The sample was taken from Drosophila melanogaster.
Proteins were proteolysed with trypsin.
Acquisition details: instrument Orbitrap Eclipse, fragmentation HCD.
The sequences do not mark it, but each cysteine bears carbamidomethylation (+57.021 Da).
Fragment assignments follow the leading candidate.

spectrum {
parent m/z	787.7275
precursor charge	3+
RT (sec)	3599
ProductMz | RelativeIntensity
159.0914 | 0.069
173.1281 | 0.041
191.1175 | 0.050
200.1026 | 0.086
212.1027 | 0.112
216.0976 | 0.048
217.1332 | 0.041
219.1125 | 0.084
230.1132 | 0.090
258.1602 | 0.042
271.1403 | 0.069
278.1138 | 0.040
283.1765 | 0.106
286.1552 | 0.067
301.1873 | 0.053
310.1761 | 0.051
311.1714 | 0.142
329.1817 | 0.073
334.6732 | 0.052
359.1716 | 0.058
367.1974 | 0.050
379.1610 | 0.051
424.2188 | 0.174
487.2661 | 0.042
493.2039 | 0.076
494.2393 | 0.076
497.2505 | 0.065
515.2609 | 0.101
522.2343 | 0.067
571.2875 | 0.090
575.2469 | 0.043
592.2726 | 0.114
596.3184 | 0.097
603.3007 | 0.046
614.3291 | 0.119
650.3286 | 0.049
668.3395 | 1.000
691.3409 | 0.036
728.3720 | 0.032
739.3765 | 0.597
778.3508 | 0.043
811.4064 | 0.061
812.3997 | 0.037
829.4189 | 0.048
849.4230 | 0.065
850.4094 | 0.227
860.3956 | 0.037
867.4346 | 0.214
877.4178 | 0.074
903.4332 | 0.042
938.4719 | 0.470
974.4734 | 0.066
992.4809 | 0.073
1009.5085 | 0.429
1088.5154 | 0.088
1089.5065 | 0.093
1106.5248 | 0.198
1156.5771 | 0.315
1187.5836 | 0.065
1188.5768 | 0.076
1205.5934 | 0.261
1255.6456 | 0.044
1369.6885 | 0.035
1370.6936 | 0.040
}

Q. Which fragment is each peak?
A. 310.1761 y2, 367.1974 y3, 424.2188 y4, 571.2875 y5, 668.3395 y6, 334.6732 y6++, 739.3765 y7, 867.4346 y8, 938.4719 y9, 1009.5085 y10, 1156.5771 y11, 1255.6456 y12, 1369.6885 y13, 230.1132 b3, 329.1817 b4, 515.2609 b5, 614.3291 b6, 728.3720 b7, 829.4189 b8, 992.4809 b9, 1106.5248 b10, 1205.5934 b11, 850.4094 y8-NH3, 212.1027 b3-H2O, 311.1714 b4-H2O, 497.2505 b5-H2O, 596.3184 b6-H2O, 811.4064 b8-H2O, 812.3997 b8-NH3, 974.4734 b9-H2O, 1088.5154 b10-H2O, 1089.5065 b10-NH3, 1187.5836 b11-H2O, 1188.5768 b11-NH3, 301.1873 a4, 487.2661 a5, 191.1175 internal-FA-CO, 200.1026 internal-AQ, 216.0976 internal-NT, 219.1125 internal-FA, 258.1602 internal-VW-CO, 271.1403 internal-AAQ, 278.1138 internal-YN, 286.1552 internal-VW, 359.1716 internal-PFGG, 379.1610 internal-NTY, 493.2039 internal-NTYN, 522.2343 internal-PFGGY, 159.0914 immonium W, 1370.6936 y13 isotope

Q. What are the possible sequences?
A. AGTVWVNTYNVFAAQAPFGGYK (prob. 99%)

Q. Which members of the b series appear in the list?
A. b3, b4, b5, b6, b7, b8, b9, b10 and b11.

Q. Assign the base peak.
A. The ion observed at m/z 668.3395 is y6. It represents the last 6 residues (PFGGYK), charge 1+.

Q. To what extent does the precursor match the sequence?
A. The calculated m/z equals 787.7269; accordingly, the error equals +0.7 ppm.

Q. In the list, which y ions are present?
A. y2, y3, y4, y5, y6, y7, y8, y9, y10, y11, y12 and y13.